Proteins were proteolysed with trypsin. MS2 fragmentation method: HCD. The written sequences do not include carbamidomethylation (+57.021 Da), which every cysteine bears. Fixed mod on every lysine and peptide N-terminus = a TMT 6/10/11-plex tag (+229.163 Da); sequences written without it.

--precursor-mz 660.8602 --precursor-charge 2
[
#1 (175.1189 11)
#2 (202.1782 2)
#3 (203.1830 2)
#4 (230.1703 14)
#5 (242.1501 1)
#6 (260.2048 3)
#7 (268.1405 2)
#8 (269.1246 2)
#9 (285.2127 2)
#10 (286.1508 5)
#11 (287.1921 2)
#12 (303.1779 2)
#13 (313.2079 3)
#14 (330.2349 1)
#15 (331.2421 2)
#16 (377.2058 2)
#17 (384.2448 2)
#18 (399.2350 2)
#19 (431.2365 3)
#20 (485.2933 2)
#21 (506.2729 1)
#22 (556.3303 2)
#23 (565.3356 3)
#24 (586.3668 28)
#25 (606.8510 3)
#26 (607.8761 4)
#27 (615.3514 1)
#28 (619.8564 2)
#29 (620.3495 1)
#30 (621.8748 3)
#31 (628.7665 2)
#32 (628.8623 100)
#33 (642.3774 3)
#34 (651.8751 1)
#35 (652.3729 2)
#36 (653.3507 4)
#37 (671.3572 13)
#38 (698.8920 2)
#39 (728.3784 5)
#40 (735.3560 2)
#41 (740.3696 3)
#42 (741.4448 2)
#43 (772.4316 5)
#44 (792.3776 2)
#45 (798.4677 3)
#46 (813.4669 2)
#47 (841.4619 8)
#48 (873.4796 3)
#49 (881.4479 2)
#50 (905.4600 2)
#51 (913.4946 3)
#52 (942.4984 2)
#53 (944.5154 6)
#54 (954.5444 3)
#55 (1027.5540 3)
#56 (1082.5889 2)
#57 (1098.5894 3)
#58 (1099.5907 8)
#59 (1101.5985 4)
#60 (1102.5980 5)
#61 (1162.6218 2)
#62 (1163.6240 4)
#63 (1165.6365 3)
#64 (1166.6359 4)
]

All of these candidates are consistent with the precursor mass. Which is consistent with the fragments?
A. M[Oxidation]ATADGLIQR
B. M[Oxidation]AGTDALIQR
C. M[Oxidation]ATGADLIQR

A, peptide M[Oxidation]ATADGLIQR. b and y ions matched to peaks: 10 for A, 7 for B and 8 for C.

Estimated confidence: near certain
Fragment ions: y1 = 175.1189, intact tag = 230.1703, y2-NH3 = 286.1508, y2 = 303.1779, b1 = 377.2058, b2-CH4SO = 384.2448, y3-NH3 = 399.2350, b3-CH4SO = 485.2933, b4-CH4SO = 556.3303, y5 = 586.3668, prec-CH4SO(2+) = 628.8623, b5-CH4SO = 671.3572, b6-CH4SO = 728.3784, b5 = 735.3560, y7 = 772.4316, b6 = 792.3776, b7-CH4SO = 841.4619, y8 = 873.4796, b7 = 905.4600, y9 = 944.5154, b8-CH4SO = 954.5444